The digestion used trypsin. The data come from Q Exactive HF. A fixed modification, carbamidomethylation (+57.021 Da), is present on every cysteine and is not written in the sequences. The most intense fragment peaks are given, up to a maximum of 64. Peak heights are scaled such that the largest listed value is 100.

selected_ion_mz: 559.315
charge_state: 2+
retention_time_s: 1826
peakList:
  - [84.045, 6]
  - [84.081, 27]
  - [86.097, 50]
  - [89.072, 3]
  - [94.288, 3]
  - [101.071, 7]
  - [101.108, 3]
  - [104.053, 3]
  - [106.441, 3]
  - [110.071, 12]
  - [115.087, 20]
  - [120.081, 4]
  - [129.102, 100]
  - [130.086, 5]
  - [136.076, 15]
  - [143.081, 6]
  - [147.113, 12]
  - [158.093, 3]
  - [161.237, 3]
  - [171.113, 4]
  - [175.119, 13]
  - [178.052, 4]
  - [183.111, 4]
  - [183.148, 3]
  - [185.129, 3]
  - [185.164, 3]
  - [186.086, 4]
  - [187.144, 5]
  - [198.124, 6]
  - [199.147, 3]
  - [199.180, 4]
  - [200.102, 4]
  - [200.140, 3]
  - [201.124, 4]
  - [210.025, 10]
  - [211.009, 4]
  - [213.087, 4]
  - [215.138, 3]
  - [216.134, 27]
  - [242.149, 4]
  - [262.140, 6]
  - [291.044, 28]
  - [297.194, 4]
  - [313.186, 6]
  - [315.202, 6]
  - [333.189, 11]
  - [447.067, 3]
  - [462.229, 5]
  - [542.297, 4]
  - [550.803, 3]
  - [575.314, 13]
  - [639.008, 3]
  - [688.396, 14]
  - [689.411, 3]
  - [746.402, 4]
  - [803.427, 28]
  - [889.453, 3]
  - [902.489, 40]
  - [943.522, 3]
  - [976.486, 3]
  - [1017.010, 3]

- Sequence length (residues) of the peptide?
  Length: 10 residues.

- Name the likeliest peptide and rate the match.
  SKVDLLEASR (firm)

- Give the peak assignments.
  y1	175.12
y3	333.19
y4	462.23
y5	575.31
y6	688.40
y7	803.43
y8	902.49
b2	216.13
b3	315.20
b9	943.52
y1-NH3	158.09
b2-H2O	198.12
b3-H2O	297.19
parent-NH3++	550.80
E-H2O immonium	84.05
K-NH3 immonium	84.08
L/I immonium	86.10
K immonium	101.11

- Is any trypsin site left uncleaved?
  n = 1; after K2.

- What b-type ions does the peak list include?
  b2, b3 and b9.

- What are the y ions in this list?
  y1, y3, y4, y5, y6, y7 and y8.